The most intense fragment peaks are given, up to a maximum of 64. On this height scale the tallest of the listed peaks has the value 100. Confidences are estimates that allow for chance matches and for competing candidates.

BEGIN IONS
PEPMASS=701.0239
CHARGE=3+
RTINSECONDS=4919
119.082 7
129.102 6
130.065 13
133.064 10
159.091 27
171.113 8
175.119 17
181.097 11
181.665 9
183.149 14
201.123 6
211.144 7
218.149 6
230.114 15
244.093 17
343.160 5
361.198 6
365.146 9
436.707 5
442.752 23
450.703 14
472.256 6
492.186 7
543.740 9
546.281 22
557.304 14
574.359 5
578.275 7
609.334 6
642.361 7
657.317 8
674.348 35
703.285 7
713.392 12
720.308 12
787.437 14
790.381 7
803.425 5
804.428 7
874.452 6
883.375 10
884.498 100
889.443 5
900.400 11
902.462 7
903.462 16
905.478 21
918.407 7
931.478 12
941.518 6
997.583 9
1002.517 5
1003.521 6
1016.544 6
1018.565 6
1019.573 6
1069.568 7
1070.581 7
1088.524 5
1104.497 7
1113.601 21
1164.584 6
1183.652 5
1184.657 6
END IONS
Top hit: QGHGEPNPTWIPIGNQVTR
Probability: 90%
Also possible: none in contention
PTMs: none
Chemical formula: C92H141N29O28
Calculated monoisotopic mass: 2100.0501 Da
Precursor mass error: -0.1 ppm
Intensity explained: 43%
Protein match: Cholesterol oxidase (choD, P9WMV9)
Peak annotations: 884.498 (y8), 159.091 (immonium W), 442.752 (y8^2), 175.119 (y1), 787.437 (y7), 183.149 (internal-IP-CO), 450.703 (b9-H2O^2), 720.308 (b7), 900.400 (b9-H2O), 543.740 (b10-H2O^2), 997.583 (y9), 171.113 (internal-IG), 1104.497 (b10), 211.144 (internal-IP), 703.285 (b7-NH3), 492.186 (b5-NH3), 918.407 (b9), 609.334 (internal-PIGNQV), 1184.657 (y10 M+1), 201.123 (internal-VT), 1183.652 (y10)

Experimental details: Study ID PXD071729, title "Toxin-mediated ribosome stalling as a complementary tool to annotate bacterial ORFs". The sample analysed here came from Mycobacterium tuberculosis H37Rv. Cleaved with trypsin. Which instrument? Orbitrap Eclipse.